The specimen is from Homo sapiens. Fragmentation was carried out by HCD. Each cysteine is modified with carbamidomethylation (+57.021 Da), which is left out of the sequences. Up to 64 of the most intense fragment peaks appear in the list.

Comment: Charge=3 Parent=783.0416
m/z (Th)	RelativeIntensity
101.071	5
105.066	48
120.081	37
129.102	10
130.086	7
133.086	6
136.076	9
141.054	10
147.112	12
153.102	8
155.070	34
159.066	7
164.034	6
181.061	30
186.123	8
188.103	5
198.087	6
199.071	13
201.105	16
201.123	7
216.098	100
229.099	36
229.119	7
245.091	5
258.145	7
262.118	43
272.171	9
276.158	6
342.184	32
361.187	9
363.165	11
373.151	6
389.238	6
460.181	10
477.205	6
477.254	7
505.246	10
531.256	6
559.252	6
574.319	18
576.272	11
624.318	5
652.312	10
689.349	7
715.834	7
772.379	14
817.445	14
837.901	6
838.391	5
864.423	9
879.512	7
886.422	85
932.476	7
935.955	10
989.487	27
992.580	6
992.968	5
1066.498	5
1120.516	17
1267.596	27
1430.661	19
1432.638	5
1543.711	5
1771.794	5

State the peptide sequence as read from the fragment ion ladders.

Precursor record: m/z 783.0416 | charge 3+ | neutral mass 2346.103 Da.

We read the y series from the C-terminus, starting from water plus a proton (19.018):
y1 147.112: +128.094 = K
y2 276.158: +129.046 = E
y3 389.238: +113.080 = L/I
y5 574.319: +185.081 = a gap that fits A + N, or G + Q (order open)
y6 689.349: +115.030 = D
y7 817.445: +128.096 = K
y8 932.476: +115.031 = D
y9 989.487: +57.011 = G
y10 1120.516: +131.029 = M
y11 1267.596: +147.080 = F
y12 1430.661: +163.065 = Y
MH+ minus the last y ion: 916.45 = a gap that this step does not resolve

b ladder as read from the N-terminus, with a proton (1.007) as the base:
b2 216.098: +215.091 = a gap that fits N + T, or Q + S (order open)
b3 363.165: +147.067 = F
b4 477.205: +114.040 = N
b5 576.272: +99.067 = V

Between the cleavages of b 576.272 and y 1430.661, by the precursor mass: 341.18 = a gap that this step does not resolve

Combined: (215.091 Da)FNV(341.18 Da)YFMGDKD(185.081 Da)LEK. These steps give only the mass of each gap. Any L could be I.

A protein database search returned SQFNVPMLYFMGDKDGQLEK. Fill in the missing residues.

SQ accounts for the 215.091 gap (calc. 215.091).
PML accounts for the 341.18 gap (calc. 341.177).
GQ accounts for the 185.081 gap (calc. 185.080).
Peptide mass: 2346.102 Da (calculated).

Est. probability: 0.99
Fragment matches: 147.112: y1 +K | 276.158: y2 +E | 389.238: y3 +L | 574.319: y5 +GQ | 689.349: y6 +D | 817.445: y7 +K | 932.476: y8 +D | 989.487: y9 +G | 1120.516: y10 +M | 1267.596: y11 +F | 1430.661: y12 +Y | 715.834: y12²⁺ | 772.379: y13²⁺ +L | 837.901: y14²⁺ +M | 886.422: y15²⁺ +P | 935.955: y16²⁺ +V | 992.968: y17²⁺ +N | 1066.498: y18²⁺ +F | 216.098: b2 +SQ | 363.165: b3 +F | 477.205: b4 +N | 576.272: b5 +V | 129.102: y1-H2O | 130.086: y1-NH3 | 258.145: y2-H2O | 198.087: b2-H2O | 199.071: b2-NH3 | 460.181: b4-NH3 | 559.252: b5-NH3 | 188.103: a2 | 201.105: internal-PM-CO | 229.099: internal-PM | 262.118: internal-FN | 342.184: internal-PML | 361.187: internal-FNV | 505.246: internal-PMLY | 652.312: internal-PMLYF | 101.071: imm. Q | 120.081: imm. F | 136.076: imm. Y